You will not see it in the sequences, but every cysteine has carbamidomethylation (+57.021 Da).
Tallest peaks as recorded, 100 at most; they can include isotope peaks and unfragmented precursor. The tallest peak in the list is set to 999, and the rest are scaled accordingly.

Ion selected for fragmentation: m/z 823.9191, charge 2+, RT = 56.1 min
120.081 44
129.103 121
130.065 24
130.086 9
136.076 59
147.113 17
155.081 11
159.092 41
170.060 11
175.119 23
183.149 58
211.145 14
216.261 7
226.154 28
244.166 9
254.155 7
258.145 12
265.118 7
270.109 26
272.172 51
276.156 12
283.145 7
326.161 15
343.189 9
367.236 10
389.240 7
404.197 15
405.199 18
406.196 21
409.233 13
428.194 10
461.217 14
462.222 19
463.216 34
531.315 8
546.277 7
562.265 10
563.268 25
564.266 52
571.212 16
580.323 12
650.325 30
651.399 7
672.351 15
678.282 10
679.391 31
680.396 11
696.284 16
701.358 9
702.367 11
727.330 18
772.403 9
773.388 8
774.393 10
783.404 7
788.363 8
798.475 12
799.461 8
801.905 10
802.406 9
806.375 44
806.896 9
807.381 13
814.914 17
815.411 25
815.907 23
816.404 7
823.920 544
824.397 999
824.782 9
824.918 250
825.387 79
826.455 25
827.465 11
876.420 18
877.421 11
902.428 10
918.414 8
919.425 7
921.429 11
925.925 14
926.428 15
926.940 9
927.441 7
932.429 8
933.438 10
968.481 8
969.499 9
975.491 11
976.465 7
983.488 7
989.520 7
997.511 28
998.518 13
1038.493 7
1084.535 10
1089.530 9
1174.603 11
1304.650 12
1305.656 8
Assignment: WRTVEVPEPSFGSR
Reliability: moderate
Alternatives: none
Neutral mass: 1645.824 Da
Peak identities:
| m/z | ion |
|---|---|
| 120.081 | imm(F) |
| 159.092 | imm(W) |
| 175.119 | y1 |
| 326.161 | b2-NH3 |
| 343.189 | b2 |
| 650.325 | y6 |
| 672.351 | b5 |
| 814.914 | prec-H2O++ |
| 815.411 | prec-NH3++ |
| 815.907 | prec-NH3++ isotope |
| 816.404 | prec-NH3++ 2nd isotope |
| 823.920 | prec++ |
| 876.420 | y8 |
| 877.421 | y8 isotope |
| 975.491 | y9 |
| 997.511 | b8 |
| 998.518 | b8 isotope |
| 1304.650 | y12 |
| 1305.656 | y12 isotope |

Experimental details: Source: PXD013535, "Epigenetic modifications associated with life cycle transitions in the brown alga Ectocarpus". Sample organism: Ectocarpus siliculosus. Recorded for this sample: strain: Ec32; material: histones from isolated nuclei; extract: acid-extracted histones, SDS-PAGE gel band, protease digest. The proteins were cleaved with trypsin. Instrument: Q Exactive HF-X (fragmentation by HCD).